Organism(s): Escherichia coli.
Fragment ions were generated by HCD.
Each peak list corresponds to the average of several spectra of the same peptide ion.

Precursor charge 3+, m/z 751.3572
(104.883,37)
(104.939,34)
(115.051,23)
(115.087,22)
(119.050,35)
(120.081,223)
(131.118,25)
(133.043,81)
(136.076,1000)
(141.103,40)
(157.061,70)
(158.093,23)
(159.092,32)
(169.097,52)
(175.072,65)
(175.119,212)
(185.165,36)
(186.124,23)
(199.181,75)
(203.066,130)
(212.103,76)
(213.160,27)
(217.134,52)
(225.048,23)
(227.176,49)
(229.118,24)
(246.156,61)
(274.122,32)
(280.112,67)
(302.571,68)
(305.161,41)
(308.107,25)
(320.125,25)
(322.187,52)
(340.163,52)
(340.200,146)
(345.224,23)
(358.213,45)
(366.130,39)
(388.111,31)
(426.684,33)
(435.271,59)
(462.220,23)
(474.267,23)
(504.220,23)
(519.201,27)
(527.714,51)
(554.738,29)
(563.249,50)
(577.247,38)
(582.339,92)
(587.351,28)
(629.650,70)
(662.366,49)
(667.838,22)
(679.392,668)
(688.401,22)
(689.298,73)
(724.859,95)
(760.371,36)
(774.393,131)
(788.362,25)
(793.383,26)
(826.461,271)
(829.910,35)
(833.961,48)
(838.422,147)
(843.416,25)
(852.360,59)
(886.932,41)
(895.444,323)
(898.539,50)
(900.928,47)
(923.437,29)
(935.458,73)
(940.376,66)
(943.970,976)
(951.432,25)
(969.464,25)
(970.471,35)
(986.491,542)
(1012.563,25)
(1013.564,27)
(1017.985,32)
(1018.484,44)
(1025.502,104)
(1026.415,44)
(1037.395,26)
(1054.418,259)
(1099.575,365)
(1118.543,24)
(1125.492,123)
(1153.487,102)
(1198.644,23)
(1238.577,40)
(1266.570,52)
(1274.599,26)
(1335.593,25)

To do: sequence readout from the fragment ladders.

The precursor's neutral mass is 2251.050 Da, given m/z 751.3572 and charge 3+.

The y-ion series, read from the C-terminus, with a start of 19.018 (water plus a proton):
y1 175.119: +156.101 = R
y2 322.187: +147.068 = F
y3 435.271: +113.084 = L/I
y4 582.339: +147.068 = F
y5 679.392: +97.053 = P
y6 826.461: +147.069 = F
y 986.491: +160.030 = a mass that would fit C + G
y 1099.575: +113.084 = L/I
y 1198.644: +99.069 = V
The last y ion falls 1053.41 short of MH+, which corresponds to an open gap

Reading the b ions from the N-terminus, with a proton (1.007) as the start:
b 225.048: +224.041 = an open gap
b 388.111: +163.063 = Y
b 940.376: +552.265 = an open gap
b 1054.418: +114.042 = N
b 1153.487: +99.069 = V
b 1266.570: +113.083 = L/I

Together the steps give <224.041>Y<552.265>NVL<160.030>FPFLFR, with each open stretch written as its mass. Leu and Ile weigh the same, so both are written L.

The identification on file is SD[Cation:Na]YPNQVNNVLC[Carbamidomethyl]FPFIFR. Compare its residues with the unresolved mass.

224.041: SD[Cation:Na], 224.041 by calculation
552.265: PNQVN, 552.266 by calculation
160.030: C[Carbamidomethyl], 160.031 by calculation
Total: 2251.050 Da calculated, 2251.050 Da from the precursor.

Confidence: 99%
Ion assignments:
immonium F: 120.081
immonium C(cam): 133.043
immonium Y: 136.076
y1-NH3: 158.093
y1: 175.119
internal-VL-CO: 185.165
internal-PN: 212.103
internal-VL: 213.160
b2: 225.048
internal-LC[Carbamidomethyl]: 274.122
internal-C[Carbamidomethyl]F-CO: 280.112
y2-NH3: 305.161
internal-C[Carbamidomethyl]F: 308.107
y2: 322.187
internal-PNQ: 340.163
y5++: 340.200
internal-PFI: 358.213
b3: 388.111
y3: 435.271
y4: 582.339
y5-NH3: 662.366
y5: 679.392
y6: 826.461
b8: 940.376
y7-NH3: 969.464
y7: 986.491
a9: 1026.415
b9-NH3: 1037.395
b9: 1054.418
y8: 1099.575
a10: 1125.492
b10: 1153.487
y9: 1198.644
a11: 1238.577
b11: 1266.570